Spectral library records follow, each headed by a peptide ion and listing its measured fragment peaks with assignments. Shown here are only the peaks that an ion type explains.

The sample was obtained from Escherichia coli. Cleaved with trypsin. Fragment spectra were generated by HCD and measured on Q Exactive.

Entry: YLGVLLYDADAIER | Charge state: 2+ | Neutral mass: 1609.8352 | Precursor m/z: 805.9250
m/e abundance label
129.102 35 internal GV-CO
136.076 100 Y immonium
143.118 8 internal LG-CO
157.097 5 internal GV
158.092 5 y1-NH3
171.113 6 internal LG
175.119 42 y1
185.165 5 internal VL-CO
199.180 8 internal LL-CO
213.159 6 internal VL
215.139 6 internal IE-CO
227.175 7 internal LL
243.132 4 internal IE
249.160 85 a2
258.107 7 internal ADA
270.181 34 internal LGV
277.154 59 b2
287.135 6 y2-NH3
304.161 6 y2
334.176 60 b3
371.192 4 internal ADAI
373.134 6 internal DADA
383.265 8 internal LGVL
405.250 23 a4
433.245 10 b4
488.282 54 y4
518.334 6 a5
546.329 4 b5
603.312 5 y5
674.346 40 y6
789.373 22 y7
952.436 42 y8
1065.519 34 y9
1178.604 36 y10
1334.695 16 y12
Estimated confidence: 99%

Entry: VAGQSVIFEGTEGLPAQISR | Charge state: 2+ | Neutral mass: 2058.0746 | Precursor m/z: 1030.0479
m/e abundance label
143.117 13 a2
169.096 9 internal PA
171.112 19 b2
175.119 14 y1
186.087 15 internal GQ
187.107 10 internal SV
200.138 7 a3
228.134 7 b3
257.124 21 internal AGQ
262.150 18 y2
268.166 15 internal GLP
282.181 10 internal LPA
297.155 27 internal PAQ
300.191 10 internal SVI
339.200 15 internal GLPA
344.156 9 internal AGQS
356.193 12 b4
375.236 10 y3
410.240 13 internal LPAQ
415.228 6 a5
425.212 18 b5-H2O
443.223 14 b5
497.273 8 internal PAQIS
514.300 6 a6
524.287 9 b6-H2O
542.291 10 b6
654.358 13 y6-NH3
655.372 6 b7
671.383 95 y6
784.469 7 y7
841.488 42 y8
970.536 18 y9
1071.575 14 y10
1128.600 67 y11
1239.632 11 y12-H2O
1257.638 51 y12
1386.705 7 y13-H2O
1404.710 100 y13
1499.779 8 y14-H2O
1517.793 68 y14
1616.863 11 y15
Estimated confidence: 99%

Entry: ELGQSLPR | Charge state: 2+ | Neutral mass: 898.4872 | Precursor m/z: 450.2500
m/e abundance label
70.065 74 P immonium
84.045 22 E-H2O immonium
86.097 100 L/I immonium
101.071 17 Q immonium
102.055 14 a1
158.092 8 y1-NH3
175.119 36 y1
186.087 15 internal GQ
215.138 55 a2
225.122 23 b2-H2O
243.133 4 b2
255.108 4 internal GQS-H2O
255.144 22 y2-NH3
272.171 46 y2
273.119 6 internal GQS
291.671 8 y5-H2O++
299.171 9 internal LGQ
385.256 14 y3
472.287 52 y4
583.315 6 y5-NH3
600.343 5 y5
640.336 7 y6-NH3
657.366 36 y6
Estimated confidence: 99%

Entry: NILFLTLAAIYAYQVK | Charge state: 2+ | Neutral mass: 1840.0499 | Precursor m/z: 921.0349
m/e abundance label
129.102 21 y1-H2O
136.075 23 Y immonium
147.112 15 y1
197.128 9 internal LT-H2O
199.180 13 internal IL-CO
200.139 100 a2
215.139 14 internal LT
227.175 13 internal IL
228.134 86 b2
233.165 15 internal LF-CO
235.107 9 internal YA
246.180 11 y2
256.166 10 internal LAA
261.159 20 internal LF
292.129 12 internal YQ
324.188 8 b3-NH3
341.218 59 b3
348.192 10 internal AIY
356.231 15 y3-H2O
357.214 18 y3-NH3
363.167 12 internal AYQ
374.242 20 y3
419.229 13 internal AAIY
488.289 15 b4
537.300 25 y4
608.345 18 y5
771.406 18 y6
884.493 14 y7
955.521 15 y8
1026.562 30 y9
1139.660 11 y10
1240.687 10 y11
1353.763 12 y12
1500.848 10 y13
Estimated confidence: 99%

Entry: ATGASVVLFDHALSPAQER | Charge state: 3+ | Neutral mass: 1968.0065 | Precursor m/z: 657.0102
m/e abundance label
145.097 47 a2
155.081 100 b2-H2O
158.092 12 y1-NH3
159.076 24 internal TG
159.113 21 internal SV-CO
173.092 31 b2
175.119 61 y1
185.165 12 internal VL-CO
187.107 23 internal SV
198.087 13 internal GAS-H2O
209.104 13 internal HA
212.103 69 b3-H2O
213.159 10 internal VL
216.097 18 internal GAS
230.113 22 b3
253.093 14 internal DH
286.176 22 internal SVV
297.155 29 internal PAQ
315.166 18 internal GASV
324.130 11 internal DHA
400.161 11 internal FDH
504.764 26 y9++
583.282 12 y5-NH3
600.309 67 y5
635.812 14 y11++
683.349 13 y12-H2O++
687.340 68 y6
692.354 22 y12++
741.888 29 y13++
791.423 10 y14++
800.425 69 y7
834.939 16 y15++
871.462 77 y8
898.964 15 y17++
1008.519 63 y9
1123.548 36 y10
1270.614 40 y11
1383.701 28 y12
1482.762 12 y13
Estimated confidence: 99%

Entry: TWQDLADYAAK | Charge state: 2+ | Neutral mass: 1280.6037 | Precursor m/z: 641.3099
m/e abundance label
101.071 24 Q immonium
129.102 96 y1-H2O
130.086 69 y1-NH3
136.075 56 Y immonium
147.113 100 y1
159.091 23 W immonium
201.123 10 y2-NH3
218.150 14 y2
260.139 70 a2
288.133 28 b2
289.185 13 y3
300.153 6 internal DLA
350.134 10 internal ADY
452.249 18 y4
567.275 9 y5
638.312 9 y6
751.398 7 y7
866.424 11 y8
977.454 28 y9-NH3
994.483 18 y9
Estimated confidence: 99%